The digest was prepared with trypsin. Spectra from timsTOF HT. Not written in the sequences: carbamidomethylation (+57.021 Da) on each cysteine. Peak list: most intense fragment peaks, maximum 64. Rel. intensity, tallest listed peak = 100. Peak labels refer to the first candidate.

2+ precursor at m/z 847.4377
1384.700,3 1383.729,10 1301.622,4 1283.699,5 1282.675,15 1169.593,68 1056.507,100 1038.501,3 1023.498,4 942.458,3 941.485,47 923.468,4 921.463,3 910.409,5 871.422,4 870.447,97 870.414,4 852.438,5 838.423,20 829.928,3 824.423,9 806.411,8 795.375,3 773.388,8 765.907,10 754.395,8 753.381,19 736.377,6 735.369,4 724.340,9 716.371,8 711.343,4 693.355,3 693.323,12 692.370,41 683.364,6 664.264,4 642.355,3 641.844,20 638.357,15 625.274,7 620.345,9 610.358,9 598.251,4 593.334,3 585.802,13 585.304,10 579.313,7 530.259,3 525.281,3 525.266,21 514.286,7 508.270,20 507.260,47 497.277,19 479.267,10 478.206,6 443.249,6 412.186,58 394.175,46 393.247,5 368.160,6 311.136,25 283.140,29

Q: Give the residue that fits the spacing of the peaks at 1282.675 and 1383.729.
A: It works out to 101.054, which fits threonine (T) (residue mass 101.048).

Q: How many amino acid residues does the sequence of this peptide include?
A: 15 residues.

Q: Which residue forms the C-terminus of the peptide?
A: Lysine (K).

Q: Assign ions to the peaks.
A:
393.247 y3
508.270 y4
579.313 y5
716.371 y6
773.388 y7
870.447 y8
941.485 y9
1056.507 y10
1169.593 y11
585.304 y11²⁺
1282.675 y12
641.844 y12²⁺
1383.729 y13
692.370 y13²⁺
765.907 y14²⁺
311.136 b2
412.186 b3
525.266 b4
638.357 b5
753.381 b6
824.423 b7
921.463 b8
1301.622 b12
852.438 y8-H2O
923.468 y9-H2O
1038.501 y10-H2O
683.364 y13-H2O²⁺
394.175 b3-H2O
507.260 b4-H2O
620.345 b5-H2O
735.369 b6-H2O
806.411 b7-H2O
283.140 a2
497.277 a4
610.358 a5
838.423 precursor-H2O²⁺
443.249 internal TIID
478.206 internal PGHAD
625.274 internal PGHADF
585.802 y11²⁺ M+1

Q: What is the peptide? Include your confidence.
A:
1) YFTIIDAPGHADFVK, almost certain

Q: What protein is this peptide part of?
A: Elongation factor 1-alpha (tuf, A0ABY6HQ50), residues 86 to 100.

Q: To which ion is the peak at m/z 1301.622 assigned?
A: The ion at m/z 1301.622 is b12, corresponding to the first 12 residues (YFTIIDAPGHAD), charge 1+.

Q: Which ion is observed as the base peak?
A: That peak, m/z 1056.507, is y10: the last 10 residues (DAPGHADFVK), charge 1+.